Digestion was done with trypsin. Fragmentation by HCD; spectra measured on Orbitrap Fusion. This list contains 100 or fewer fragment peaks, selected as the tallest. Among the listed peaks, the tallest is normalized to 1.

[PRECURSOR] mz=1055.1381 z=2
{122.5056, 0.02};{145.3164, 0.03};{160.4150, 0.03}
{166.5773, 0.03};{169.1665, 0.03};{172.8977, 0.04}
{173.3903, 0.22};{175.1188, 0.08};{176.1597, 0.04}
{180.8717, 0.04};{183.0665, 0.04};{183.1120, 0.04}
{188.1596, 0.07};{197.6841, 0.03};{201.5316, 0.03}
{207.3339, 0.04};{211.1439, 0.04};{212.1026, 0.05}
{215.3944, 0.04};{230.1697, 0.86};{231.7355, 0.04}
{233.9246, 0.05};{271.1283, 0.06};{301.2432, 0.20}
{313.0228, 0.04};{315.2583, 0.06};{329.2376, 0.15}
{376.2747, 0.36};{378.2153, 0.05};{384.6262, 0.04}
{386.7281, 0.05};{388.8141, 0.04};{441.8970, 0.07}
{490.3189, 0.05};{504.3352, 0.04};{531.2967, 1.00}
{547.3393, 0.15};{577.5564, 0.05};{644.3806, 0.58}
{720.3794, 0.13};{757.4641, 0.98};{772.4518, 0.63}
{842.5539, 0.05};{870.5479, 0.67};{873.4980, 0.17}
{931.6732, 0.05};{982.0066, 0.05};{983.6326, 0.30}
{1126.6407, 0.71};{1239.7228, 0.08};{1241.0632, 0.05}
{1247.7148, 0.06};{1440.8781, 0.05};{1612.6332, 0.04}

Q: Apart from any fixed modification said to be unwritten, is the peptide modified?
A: Yes. Reportable: a TMT 6/10/11-plex tag on the N-terminus and a TMT 6/10/11-plex tag on K16.

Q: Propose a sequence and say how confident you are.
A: {"(tmt)-VSDLLILPGVTPQGNK(tmt)": "99%"}

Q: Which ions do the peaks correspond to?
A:
b3: 531.30
b5: 757.46
intact tag: 230.17
y9: 1126.64
b6: 870.55
y5: 772.45
b4: 644.38
y1: 376.27
b7: 983.63
a1: 301.24
y6: 873.50
b1: 329.24
y3: 547.34
y10: 1239.72
a6: 842.55
y2: 490.32
internal LP: 211.14

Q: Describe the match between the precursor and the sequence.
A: The calculated m/z is 1055.1378, so the error is +0.3 ppm.

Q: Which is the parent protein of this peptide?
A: RH61816p (Dmel\CG3091, Q9W503), residues 96 to 111.